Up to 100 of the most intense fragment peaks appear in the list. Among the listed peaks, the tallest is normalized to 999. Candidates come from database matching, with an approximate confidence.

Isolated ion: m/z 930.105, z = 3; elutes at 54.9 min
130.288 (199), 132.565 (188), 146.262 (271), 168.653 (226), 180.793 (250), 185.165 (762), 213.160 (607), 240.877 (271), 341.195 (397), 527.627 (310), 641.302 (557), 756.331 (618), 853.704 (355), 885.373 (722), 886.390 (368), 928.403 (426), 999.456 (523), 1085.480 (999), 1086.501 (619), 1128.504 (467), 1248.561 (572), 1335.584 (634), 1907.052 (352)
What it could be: {"VIATDKDEGPNAEISYSIEDGNEHGK": "highly likely, 90%"}
Cleavages seen: 8 of 25 | Protein: Protocadherin Fat 1 (FAT1, Q14517) | Residues: 1274-1299 | Observed mass: 2787.293 Da | Residues the ladder does not order: V1-I2, A3-I14, S17-I18, G21-E23, H24-K26
Annotation: 185.165 is a2+ | 213.160 is b2+ | 341.195 is y3+ | 641.302 is y6+ | 756.331 is y7+ | 885.373 is y8+ | 1085.480 is y10+ | 1248.561 is y11+ | 1335.584 is y12+

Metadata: Taxon: Homo sapiens. Conditions of this sample: strain: HCCLM3; material: cells; treatment: ionizing irradiation; extract: CRTC2 pull-down, tryptic digest. The digesting enzyme was trypsin. Run on Orbitrap Eclipse, fragmented with HCD.